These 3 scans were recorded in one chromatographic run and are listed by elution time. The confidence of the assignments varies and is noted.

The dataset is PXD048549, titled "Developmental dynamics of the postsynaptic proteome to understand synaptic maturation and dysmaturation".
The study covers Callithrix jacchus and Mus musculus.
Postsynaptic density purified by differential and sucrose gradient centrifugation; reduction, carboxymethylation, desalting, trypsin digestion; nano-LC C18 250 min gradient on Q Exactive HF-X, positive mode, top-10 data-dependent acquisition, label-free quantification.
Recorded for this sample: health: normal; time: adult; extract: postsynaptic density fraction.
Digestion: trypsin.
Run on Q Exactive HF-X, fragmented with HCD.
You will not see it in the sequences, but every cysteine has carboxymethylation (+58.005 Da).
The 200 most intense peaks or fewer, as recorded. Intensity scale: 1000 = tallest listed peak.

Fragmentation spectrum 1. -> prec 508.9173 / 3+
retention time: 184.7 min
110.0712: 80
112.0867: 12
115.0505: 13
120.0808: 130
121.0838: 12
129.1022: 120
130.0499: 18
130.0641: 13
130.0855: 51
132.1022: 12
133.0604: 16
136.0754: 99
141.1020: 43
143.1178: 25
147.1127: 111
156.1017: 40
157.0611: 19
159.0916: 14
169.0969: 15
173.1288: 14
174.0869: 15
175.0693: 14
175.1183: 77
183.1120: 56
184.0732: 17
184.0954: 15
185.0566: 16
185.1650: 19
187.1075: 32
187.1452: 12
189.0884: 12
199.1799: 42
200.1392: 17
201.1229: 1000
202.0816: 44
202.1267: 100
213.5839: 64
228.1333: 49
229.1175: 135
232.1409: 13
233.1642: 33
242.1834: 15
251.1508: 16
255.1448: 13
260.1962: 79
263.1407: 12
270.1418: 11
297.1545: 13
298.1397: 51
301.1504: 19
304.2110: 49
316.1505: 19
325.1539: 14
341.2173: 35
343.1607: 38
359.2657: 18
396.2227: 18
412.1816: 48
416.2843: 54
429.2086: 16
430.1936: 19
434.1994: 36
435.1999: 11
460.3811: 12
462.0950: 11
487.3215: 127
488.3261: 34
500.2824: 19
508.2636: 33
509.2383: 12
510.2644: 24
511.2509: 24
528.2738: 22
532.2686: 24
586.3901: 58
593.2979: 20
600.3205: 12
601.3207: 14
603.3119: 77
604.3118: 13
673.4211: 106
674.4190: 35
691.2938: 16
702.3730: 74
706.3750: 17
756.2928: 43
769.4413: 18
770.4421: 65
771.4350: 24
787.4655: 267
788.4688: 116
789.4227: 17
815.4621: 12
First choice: DLNHLLQQESGN(+0.98)R
How sure: very weak
Annotated peaks: 175.1183 = y1, 174.0869 = y3++, 434.1994 = y4, 691.2938 = y6, 229.1175 = b2, 343.1607 = b3, 593.2979 = b5, 297.1545 = b5++, 325.1539 = b3-H2O, 201.1229 = a2, 110.0712 = H immonium, 112.0867 = R-NH3 immonium, 202.1267 = a2 iso1, 435.1999 = y4 iso1

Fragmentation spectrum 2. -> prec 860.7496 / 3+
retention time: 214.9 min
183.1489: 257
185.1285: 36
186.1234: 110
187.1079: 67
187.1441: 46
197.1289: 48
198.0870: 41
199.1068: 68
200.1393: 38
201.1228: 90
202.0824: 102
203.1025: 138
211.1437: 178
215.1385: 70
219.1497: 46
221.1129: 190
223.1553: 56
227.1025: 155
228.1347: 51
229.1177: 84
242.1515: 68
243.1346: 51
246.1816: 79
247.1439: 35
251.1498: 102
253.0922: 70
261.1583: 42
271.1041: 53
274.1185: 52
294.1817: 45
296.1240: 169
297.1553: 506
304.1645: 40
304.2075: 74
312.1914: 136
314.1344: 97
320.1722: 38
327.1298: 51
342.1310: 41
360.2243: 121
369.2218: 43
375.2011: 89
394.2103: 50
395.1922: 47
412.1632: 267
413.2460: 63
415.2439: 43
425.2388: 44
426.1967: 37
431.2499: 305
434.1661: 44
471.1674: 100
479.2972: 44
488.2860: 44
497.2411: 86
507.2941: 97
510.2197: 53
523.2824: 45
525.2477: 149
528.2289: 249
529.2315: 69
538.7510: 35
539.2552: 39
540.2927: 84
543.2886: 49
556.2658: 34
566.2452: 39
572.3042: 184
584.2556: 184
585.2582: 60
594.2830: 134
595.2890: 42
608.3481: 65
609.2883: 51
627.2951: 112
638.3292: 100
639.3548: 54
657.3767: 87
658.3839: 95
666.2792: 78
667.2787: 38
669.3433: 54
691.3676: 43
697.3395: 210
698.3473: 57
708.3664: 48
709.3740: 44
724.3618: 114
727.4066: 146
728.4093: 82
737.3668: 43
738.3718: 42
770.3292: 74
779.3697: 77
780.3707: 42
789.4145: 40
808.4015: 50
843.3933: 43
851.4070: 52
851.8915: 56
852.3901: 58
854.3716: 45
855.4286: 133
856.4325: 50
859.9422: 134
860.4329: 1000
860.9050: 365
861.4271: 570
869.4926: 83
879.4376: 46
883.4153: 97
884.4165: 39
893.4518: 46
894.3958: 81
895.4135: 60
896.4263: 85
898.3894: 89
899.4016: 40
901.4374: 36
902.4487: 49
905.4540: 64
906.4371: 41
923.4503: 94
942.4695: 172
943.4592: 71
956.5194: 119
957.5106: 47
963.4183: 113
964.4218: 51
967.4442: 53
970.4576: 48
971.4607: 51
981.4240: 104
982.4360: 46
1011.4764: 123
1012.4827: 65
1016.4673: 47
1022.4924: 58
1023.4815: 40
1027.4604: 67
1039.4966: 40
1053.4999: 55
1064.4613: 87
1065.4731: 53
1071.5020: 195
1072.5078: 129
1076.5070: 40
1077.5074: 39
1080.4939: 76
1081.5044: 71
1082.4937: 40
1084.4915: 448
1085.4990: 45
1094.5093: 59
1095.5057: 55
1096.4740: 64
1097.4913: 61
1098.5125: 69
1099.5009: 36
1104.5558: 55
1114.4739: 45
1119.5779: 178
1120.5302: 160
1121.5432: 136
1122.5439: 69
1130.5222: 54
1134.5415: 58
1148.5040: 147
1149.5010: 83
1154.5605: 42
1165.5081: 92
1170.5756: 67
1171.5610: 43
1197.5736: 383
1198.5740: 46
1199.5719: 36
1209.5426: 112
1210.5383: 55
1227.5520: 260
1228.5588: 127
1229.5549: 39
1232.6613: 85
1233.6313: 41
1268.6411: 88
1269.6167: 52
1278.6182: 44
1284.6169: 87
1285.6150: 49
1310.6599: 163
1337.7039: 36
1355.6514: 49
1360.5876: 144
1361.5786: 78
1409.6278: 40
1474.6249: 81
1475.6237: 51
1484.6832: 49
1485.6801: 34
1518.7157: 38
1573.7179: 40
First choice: IPEDEIWQSEPESVDVPAQPITT
How sure: strong
Modifications: none
Chemical formula: C114H174N26O42
Share of listed intensity explained: 25%
Cleavages seen: 9 of 22
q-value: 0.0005
Species: Callithrix jacchus
Annotated peaks: 221.1129 = y2, 431.2499 = y4, 211.1437 = b2, 584.2556 = b5, 697.3395 = b6, 883.4153 = b7, 1011.4764 = b8, 1098.5125 = b9, 1227.5520 = b10, 203.1025 = y2-H2O, 566.2452 = b5-H2O, 1080.4939 = b9-H2O, 1209.5426 = b10-H2O, 183.1489 = a2, 312.1914 = a3, 669.3433 = a6, 855.4286 = a7, 296.1240 = int. SEP-H2O, 297.1553 = int. PAQ, 314.1344 = int. SEP, 342.1310 = int. PED, 394.2103 = int. PAQP, 507.2941 = int. PAQPI, 528.2289 = int. PESVD, 627.2951 = int. PESVDV, 770.3292 = int. PEDEIW, 529.2315 = int. PESVD iso1, 585.2582 = b5 iso1, 698.3473 = b6 iso1, 856.4325 = a7 iso1, 884.4165 = b7 iso1, 1012.4827 = b8 iso1, 1081.5044 = b9-H2O iso1, 1210.5383 = b10-H2O iso1, 1228.5588 = b10 iso1, 1229.5549 = b10 iso2

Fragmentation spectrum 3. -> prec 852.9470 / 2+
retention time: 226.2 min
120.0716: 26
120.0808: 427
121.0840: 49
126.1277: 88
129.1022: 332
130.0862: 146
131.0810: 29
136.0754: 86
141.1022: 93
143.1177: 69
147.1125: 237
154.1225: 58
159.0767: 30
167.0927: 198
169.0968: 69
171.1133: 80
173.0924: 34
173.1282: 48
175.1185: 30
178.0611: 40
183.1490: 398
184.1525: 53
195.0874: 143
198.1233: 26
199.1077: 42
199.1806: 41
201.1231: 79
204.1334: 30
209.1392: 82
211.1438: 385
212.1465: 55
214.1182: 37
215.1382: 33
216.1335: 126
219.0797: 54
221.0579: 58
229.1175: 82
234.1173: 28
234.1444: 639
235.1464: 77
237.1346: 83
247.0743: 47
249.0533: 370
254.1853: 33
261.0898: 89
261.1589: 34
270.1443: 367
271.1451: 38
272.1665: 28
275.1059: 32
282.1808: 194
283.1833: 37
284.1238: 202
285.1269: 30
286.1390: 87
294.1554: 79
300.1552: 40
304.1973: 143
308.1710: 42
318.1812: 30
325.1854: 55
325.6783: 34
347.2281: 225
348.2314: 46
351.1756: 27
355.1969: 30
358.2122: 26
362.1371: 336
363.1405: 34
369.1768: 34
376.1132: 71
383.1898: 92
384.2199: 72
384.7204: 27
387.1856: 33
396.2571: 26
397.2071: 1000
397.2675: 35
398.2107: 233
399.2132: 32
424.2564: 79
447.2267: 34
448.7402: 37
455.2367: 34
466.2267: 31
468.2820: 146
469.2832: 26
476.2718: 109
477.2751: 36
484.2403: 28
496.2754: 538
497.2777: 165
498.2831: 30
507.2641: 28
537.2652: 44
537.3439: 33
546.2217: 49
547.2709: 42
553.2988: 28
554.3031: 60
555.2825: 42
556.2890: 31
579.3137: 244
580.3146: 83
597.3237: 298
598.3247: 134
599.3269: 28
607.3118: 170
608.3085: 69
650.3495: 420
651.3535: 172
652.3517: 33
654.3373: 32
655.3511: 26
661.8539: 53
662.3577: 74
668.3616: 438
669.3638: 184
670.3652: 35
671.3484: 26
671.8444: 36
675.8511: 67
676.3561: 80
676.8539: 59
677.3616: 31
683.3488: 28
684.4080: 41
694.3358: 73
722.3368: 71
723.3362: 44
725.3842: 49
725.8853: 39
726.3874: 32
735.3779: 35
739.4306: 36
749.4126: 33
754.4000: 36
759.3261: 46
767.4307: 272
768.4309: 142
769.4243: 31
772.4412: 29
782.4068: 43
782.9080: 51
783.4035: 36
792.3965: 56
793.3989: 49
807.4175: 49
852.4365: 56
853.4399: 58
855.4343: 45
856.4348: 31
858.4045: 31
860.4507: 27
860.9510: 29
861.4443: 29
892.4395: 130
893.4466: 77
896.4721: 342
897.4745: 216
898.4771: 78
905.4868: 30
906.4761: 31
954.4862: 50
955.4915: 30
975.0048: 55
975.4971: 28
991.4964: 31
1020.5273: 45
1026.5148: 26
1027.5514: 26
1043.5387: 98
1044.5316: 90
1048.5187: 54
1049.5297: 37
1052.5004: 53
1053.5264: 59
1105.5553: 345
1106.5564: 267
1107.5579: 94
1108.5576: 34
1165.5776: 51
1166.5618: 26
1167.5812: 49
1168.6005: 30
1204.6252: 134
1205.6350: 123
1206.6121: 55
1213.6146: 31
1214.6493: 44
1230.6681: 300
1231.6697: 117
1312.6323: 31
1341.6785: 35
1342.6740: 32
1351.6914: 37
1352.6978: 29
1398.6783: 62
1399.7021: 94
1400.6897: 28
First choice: SCLIPLNVLFVEDGK
How sure: moderate
Annotated peaks: 147.1125 = y1, 204.1334 = y2, 547.2709 = y5, 694.3358 = y6, 807.4175 = y7, 1020.5273 = y9, 1230.6681 = y11, 249.0533 = b2, 362.1371 = b3, 129.1022 = y1-H2O, 130.0862 = y1-NH3, 221.0579 = a2, 120.0808 = F immonium, 121.0840 = F immonium iso1, 363.1405 = b3 iso1, 1231.6697 = y11 iso1